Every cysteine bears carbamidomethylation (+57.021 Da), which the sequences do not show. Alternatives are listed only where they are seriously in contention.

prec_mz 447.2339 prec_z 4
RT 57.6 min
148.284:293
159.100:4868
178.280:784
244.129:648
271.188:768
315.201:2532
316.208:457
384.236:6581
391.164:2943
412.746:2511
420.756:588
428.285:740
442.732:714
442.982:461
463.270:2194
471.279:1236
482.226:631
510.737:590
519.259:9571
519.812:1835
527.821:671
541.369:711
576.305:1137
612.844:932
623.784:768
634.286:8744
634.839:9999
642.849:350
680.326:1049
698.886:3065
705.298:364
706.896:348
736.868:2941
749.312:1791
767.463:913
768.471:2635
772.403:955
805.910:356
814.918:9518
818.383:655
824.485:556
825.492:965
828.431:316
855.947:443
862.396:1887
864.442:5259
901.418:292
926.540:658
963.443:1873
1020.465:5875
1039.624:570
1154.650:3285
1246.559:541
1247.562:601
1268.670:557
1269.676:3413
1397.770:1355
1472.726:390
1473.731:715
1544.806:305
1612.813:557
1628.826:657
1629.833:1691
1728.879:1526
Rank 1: EPM(+15.99)KDDITGEPLIRR
Reliability: near certain
Mods: oxidation on M3
Monoisotopic mass: 1784.9091 Da
Precursor mass error: -1.4 ppm
Share of listed intensity explained: 84%
Neutral mass: 1784.906 Da
Order not fixed by the main ion series: E1-P2, E10-P11
Peak identities: z1 at 159.10, c2 at 244.13, z4^2+ at 271.19, z2 at 315.20, z2+H at 316.21, z6^2+ at 384.24, c3 at 391.16, z7^2+ at 412.75, z3 at 428.29, z8^2+ at 463.27, c8^2+ at 482.23, c9^2+ at 510.74, c4 at 519.26, z9^2+ at 519.81, z4 at 541.37, c11^2+ at 623.78, c5 at 634.29, z11^2+ at 634.84, c12^2+ at 680.33, z12^2+ at 698.89, c13^2+ at 736.87, c6 at 749.31, z6 at 767.46, z6+H at 768.47, z13^2+ at 772.40, c14^2+ at 814.92, z7 at 824.49, z7+H at 825.49, c7 at 862.40, z8+H at 926.54, c8 at 963.44, c9 at 1020.47, z9+H at 1039.62, z10+H at 1154.65, c11 at 1246.56, c11 iso1 at 1247.56, z11 at 1268.67, z11+H at 1269.68, z12+H at 1397.77, c13 at 1472.73, z13+H at 1544.81, c14 at 1628.83

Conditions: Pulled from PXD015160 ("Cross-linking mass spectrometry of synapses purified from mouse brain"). Species: Mus musculus. Sample conditions: material: hippocampal synaptosomes; treatment: DSSO cross-linking. Digestion: trypsin. The instrument was LTQ Orbitrap, and the fragmentation method was ETD.